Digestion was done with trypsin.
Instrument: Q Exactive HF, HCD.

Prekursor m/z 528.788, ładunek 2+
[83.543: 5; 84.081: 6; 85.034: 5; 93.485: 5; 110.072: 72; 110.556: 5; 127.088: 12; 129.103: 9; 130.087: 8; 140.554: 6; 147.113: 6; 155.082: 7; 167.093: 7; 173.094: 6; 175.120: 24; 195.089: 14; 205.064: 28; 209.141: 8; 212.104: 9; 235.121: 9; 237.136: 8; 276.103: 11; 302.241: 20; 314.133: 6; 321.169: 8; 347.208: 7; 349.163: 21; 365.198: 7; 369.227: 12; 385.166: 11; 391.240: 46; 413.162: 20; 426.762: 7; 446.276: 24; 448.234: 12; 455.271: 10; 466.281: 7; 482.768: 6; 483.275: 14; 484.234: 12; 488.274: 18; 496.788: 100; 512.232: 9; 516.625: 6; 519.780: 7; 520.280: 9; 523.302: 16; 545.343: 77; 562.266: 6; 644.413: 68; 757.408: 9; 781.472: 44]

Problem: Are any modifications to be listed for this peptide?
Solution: Yes, record oxidation on M1.

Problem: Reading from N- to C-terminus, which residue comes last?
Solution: Arginine, written R.

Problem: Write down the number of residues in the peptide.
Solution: Residues: 10.

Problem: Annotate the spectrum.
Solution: 110.072 = imm(H), 155.082 = TA-H2O internal, 173.094 = TA internal, 175.120 = y_1, 205.064 = b_2, 209.141 = HV-CO internal, 212.104 = b_3-CH4SO, 237.136 = HV internal, 276.103 = b_3, 347.208 = y_3, 349.163 = b_4-CH4SO, 365.198 = GAHV internal, 385.166 = a_4, 391.240 = y_7++, 413.162 = b_4, 426.762 = y_8++, 446.276 = y_4, 448.234 = b_5-CH4SO, 455.271 = y_9++, 484.234 = a_5, 496.788 = precursor-CH4SO++, 512.232 = b_5, 519.780 = precursor-H2O++, 520.280 = precursor-NH3++, 545.343 = y_5, 644.413 = y_6, 781.472 = y_7

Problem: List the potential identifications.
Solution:
1. M[Oxidation]GAHVVVTAR 99%